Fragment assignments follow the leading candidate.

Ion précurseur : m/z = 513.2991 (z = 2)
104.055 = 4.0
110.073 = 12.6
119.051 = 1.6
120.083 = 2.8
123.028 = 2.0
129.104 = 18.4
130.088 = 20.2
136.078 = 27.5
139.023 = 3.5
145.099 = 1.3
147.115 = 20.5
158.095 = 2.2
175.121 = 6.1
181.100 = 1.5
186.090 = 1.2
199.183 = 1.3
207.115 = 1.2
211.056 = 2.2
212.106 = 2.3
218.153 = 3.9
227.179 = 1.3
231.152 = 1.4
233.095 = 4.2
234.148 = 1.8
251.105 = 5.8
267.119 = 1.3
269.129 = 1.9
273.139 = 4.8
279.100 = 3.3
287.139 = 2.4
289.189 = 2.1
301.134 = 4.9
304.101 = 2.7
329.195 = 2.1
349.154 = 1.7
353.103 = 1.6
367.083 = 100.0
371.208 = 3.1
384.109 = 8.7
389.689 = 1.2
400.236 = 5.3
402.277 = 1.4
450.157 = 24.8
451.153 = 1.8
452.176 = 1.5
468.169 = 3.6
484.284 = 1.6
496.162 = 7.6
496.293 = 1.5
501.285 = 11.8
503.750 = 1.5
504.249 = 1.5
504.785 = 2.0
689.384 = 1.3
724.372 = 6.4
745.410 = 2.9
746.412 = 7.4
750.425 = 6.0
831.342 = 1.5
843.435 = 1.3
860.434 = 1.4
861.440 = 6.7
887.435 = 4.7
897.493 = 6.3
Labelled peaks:
| m/z | ion |
|---|---|
| 147.12 | y1 |
| 218.15 | y2 |
| 289.19 | y3 |
| 402.28 | y4 |
| 750.43 | y7 |
| 897.49 | y8 |
| 129.10 | y1-H2O |
| 130.09 | y1-NH3 |
| 504.79 | precursor-NH3++ |
| 349.15 | internal-GYQ |
| 120.08 | imm F |
| 136.08 | imm Y |
Putative peptide: KFGYQIAAK (near certain)
Elemental formula: C49H76N12O12 | Theoretical neutral mass: 1024.5706 Da | Precursor error: +12.7 ppm | Cleavages seen: 6 of 8 | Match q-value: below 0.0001 | Residues whose order the peaks leave open: G3-Q5

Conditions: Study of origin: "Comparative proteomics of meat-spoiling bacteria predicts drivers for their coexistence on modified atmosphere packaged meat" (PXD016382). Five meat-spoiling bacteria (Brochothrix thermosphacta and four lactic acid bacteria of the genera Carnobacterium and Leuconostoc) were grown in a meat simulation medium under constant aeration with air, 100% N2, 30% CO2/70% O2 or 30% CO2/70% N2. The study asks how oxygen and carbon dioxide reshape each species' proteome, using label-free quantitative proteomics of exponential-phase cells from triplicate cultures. Recorded for this sample: material: bacterial cells; medium: meat simulation medium; time: exponential growth phase. The digest was prepared with trypsin. Recorded with HCD fragmentation (instrument: Q Exactive HF-X).